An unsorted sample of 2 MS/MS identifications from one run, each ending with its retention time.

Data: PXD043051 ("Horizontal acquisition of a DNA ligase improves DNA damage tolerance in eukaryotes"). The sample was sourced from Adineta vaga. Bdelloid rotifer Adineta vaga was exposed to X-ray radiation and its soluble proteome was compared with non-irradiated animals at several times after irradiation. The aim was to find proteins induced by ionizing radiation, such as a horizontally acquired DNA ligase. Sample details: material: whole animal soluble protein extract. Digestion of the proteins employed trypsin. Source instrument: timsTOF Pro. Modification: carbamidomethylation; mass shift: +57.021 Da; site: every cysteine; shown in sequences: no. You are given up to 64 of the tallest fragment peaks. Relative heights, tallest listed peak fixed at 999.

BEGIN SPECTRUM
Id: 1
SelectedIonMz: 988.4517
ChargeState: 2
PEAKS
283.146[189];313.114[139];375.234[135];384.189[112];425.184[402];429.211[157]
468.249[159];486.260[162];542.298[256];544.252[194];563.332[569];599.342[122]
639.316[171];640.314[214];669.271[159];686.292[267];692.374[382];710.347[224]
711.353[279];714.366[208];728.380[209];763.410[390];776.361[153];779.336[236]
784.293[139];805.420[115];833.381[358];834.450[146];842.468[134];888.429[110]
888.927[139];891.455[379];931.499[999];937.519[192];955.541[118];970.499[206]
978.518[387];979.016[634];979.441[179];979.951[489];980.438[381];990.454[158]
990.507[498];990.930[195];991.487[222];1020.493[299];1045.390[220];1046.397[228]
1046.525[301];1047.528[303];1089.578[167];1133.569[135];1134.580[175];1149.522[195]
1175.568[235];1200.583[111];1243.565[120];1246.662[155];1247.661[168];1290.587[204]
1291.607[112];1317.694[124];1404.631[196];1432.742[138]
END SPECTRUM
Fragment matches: 931.499 [y8]; 563.332 [y4]; 425.184 [b3]; 763.410 [y6]; 692.374 [y5]; 833.381 [y14^2]; 1047.528 [y9 M+1]; 1046.525 [y9]; 686.292 [b5]; 1175.568 [y10]; 1046.397 [b8 M+1]; 1045.390 [b8]; 1290.587 [y11]; 1404.631 [y12]; 283.146 [a2]; 979.441 [parent-H2O^2]; 669.271 [b5-NH3]; 776.361 [y13^2]; 834.450 [y7]; 784.293 [b6-NH3]
Potential peptides:
* FYNFNDEDPAAEFIQR (prob. 99%)
Elution time: 78.8 minutes

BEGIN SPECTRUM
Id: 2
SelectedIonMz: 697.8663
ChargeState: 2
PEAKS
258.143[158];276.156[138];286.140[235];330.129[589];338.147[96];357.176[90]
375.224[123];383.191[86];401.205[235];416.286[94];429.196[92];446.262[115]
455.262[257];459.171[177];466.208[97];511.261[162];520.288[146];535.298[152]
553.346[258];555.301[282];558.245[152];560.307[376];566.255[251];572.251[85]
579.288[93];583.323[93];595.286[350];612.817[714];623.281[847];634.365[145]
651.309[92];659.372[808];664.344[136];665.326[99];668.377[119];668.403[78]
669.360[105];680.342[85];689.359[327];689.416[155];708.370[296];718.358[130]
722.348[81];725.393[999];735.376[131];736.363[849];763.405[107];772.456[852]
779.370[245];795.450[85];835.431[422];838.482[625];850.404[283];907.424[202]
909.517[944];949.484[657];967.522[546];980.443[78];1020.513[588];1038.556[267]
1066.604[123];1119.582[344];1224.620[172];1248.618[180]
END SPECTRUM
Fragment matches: 909.517 [y8]; 772.456 [y7]; 736.363 [b7]; 623.281 [b6]; 659.372 [y6]; 612.817 [y11^2]; 949.484 [b9]; 1020.513 [b10]; 835.431 [b8]; 560.307 [y5]; 595.286 [a6]; 1119.582 [b11]; 689.359 [parent-NH3^2]; 708.370 [a7]; 555.301 [y10^2]; 1038.556 [y9]; 455.262 [y8^2]; 286.140 [b3]; 1248.618 [b12]; 1224.620 [y11]; 258.143 [a3]; 276.156 [y2]; 718.358 [b7-H2O]; 375.224 [y3]; 446.262 [y4]; 669.360 [y12^2]; 338.147 [internal-AEH]; 429.196 [internal-IDAE]; 357.176 [b4]
Potential peptides:
* GIDAEHIVNAVEK (prob. 99%)
Elution time: 53.8 minutes